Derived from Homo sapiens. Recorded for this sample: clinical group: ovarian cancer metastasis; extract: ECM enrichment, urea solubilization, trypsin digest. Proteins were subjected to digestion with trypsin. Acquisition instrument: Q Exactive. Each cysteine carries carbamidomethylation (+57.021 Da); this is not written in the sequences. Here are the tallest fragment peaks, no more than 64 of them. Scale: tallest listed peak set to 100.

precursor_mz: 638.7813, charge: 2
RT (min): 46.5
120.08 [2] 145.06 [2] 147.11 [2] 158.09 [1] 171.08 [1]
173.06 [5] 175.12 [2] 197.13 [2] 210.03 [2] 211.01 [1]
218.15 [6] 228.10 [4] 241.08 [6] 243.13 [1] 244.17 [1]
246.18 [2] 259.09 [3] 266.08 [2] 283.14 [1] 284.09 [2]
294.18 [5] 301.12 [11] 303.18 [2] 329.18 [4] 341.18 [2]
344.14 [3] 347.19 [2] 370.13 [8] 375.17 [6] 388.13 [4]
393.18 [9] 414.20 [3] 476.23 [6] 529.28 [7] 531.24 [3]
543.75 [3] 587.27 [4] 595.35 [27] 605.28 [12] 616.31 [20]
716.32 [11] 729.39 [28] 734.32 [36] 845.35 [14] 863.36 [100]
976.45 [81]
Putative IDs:
1. [Carbamyl]-EQLEEEEEAK, 0.90
Mods: carbamylation on the N-terminus; Elemental formula: C51H81N13O25; Precursor mass error: +1.1 ppm; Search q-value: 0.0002; Organism: Homo sapiens; Precursor neutral mass: 1275.548 Da
Annotated peaks:
120.08 [2][n/a] 145.06 [2][a1] 147.11 [2][y1] 158.09 [1][n/a] 171.08 [1][n/a]
173.06 [5][b1] 175.12 [2][n/a] 197.13 [2][n/a] 210.03 [2][n/a] 211.01 [1][n/a]
218.15 [6][y2] 228.10 [4][n/a] 241.08 [6][int. EE-H2O] 243.13 [1][int. LE] 244.17 [1][n/a]
246.18 [2][n/a] 259.09 [3][int. EE] 266.08 [2][n/a] 283.14 [1][n/a] 284.09 [2][b2-NH3]
294.18 [5][n/a] 301.12 [11][b2] 303.18 [2][n/a] 329.18 [4][y3-H2O] 341.18 [2][n/a]
344.14 [3][n/a] 347.19 [2][y3] 370.13 [8][int. EEE-H2O] 375.17 [6][n/a] 388.13 [4][int. EEE]
393.18 [9][n/a] 414.20 [3][b3] 476.23 [6][y4] 529.28 [7][n/a] 531.24 [3][n/a]
543.75 [3][y9-H2O++] 587.27 [4][y5-H2O] 595.35 [27][n/a] 605.28 [12][y5] 616.31 [20][n/a]
716.32 [11][y6-H2O] 729.39 [28][n/a] 734.32 [36][y6] 845.35 [14][y7-H2O] 863.36 [100][y7]
976.45 [81][y8]